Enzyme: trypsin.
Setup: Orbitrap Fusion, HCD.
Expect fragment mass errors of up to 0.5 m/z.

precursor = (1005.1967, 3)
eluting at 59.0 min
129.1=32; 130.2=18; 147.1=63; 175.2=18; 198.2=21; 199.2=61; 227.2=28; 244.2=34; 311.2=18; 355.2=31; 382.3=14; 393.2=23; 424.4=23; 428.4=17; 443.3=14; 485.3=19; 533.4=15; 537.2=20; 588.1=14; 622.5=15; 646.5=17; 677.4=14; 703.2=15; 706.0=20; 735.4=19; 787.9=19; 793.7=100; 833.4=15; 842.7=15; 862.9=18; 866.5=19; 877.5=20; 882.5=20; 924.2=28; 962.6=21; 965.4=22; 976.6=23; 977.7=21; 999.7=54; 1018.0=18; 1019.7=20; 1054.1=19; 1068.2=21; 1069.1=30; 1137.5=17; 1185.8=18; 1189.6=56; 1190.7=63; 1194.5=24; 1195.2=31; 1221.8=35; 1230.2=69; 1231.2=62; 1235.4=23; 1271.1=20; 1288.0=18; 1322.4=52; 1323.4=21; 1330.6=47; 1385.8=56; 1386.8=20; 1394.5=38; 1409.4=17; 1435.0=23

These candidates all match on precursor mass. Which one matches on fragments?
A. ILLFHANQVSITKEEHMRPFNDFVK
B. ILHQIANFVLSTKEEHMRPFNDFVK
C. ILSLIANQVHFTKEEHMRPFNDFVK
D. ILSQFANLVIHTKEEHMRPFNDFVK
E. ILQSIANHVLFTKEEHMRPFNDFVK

ILQSIANHVLFTKEEHMRPFNDFVK, labeled E. Totals of matched b and y ions: 9 for A, 8 for B, 9 for C, 8 for D and 18 for E.

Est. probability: 99%
Ion assignments: y1 147.1; y3 393.2; y5 622.5; y7 866.5; y16(2+) 1019.7; y17(2+) 1069.1; y18(2+) 1137.5; y19(2+) 1194.5; y20(2+) 1230.2; y22(2+) 1330.6; y23(2+) 1394.5; b2 227.2; b3 355.2; b8 877.5; b9 976.6; b15(2+) 862.9; y1-18 129.1; y19-18(2+) 1185.8; a2 199.2